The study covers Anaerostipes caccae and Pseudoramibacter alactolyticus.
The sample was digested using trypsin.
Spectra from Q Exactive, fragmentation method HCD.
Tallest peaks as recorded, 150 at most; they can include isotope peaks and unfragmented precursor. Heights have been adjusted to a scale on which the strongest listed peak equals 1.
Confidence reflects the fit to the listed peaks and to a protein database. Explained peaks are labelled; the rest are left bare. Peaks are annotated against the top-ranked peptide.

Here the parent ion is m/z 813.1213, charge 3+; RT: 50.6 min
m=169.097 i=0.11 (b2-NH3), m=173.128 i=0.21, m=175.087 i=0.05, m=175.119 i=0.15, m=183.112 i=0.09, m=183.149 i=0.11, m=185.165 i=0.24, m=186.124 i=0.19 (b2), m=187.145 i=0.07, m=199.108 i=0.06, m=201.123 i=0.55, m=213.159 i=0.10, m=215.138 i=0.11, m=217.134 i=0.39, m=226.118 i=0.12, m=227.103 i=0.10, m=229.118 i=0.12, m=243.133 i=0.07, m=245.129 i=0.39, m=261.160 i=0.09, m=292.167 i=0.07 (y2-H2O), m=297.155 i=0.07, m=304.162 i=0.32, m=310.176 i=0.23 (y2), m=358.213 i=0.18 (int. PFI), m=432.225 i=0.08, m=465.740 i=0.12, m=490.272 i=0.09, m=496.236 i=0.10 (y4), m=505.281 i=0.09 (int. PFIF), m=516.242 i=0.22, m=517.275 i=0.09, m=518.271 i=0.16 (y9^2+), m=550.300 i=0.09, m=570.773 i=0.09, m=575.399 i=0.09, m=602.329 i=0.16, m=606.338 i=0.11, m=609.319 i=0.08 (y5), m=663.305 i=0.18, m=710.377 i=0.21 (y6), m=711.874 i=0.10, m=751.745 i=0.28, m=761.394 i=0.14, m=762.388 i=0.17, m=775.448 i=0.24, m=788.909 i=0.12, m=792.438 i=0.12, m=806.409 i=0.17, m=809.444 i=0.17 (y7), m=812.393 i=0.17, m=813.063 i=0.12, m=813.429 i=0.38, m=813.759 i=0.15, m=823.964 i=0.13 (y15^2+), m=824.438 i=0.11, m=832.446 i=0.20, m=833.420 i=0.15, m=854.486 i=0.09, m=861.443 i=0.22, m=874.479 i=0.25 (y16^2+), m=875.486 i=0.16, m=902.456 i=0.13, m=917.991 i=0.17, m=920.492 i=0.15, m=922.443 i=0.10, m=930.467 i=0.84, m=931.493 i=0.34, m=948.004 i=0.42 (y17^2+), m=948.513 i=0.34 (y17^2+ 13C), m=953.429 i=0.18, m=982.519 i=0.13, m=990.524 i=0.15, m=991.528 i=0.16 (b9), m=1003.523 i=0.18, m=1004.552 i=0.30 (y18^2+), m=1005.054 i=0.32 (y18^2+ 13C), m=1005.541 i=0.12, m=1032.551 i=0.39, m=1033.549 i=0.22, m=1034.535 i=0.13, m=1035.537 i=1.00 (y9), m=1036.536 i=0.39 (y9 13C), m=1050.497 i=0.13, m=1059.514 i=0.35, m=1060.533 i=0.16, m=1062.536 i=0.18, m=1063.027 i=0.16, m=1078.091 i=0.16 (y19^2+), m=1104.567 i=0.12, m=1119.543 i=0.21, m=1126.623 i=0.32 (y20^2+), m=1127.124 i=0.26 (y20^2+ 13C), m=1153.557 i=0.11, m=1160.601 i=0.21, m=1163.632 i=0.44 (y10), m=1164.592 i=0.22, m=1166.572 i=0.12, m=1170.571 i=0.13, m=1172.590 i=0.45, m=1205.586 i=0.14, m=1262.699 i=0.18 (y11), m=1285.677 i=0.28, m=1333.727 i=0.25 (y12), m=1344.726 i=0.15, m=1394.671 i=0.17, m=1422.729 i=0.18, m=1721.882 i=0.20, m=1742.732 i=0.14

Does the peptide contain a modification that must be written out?
No modifications to list.

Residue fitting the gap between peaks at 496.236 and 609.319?
The gap is 113.083, which matches leucine or isoleucine (L/I), residue mass 113.084.

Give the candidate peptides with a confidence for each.
GKPFIFTAEIAVKPEVTLGEYK (confidence 0.99)

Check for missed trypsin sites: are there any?
No missed sites.

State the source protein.
Trigger factor (tig, B0MBM3, Anaerostipes caccae), residues 101 to 122.

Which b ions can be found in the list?
b2 and b9.

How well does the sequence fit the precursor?
The calculated m/z equals 813.1174; accordingly, the error equals +4.8 ppm.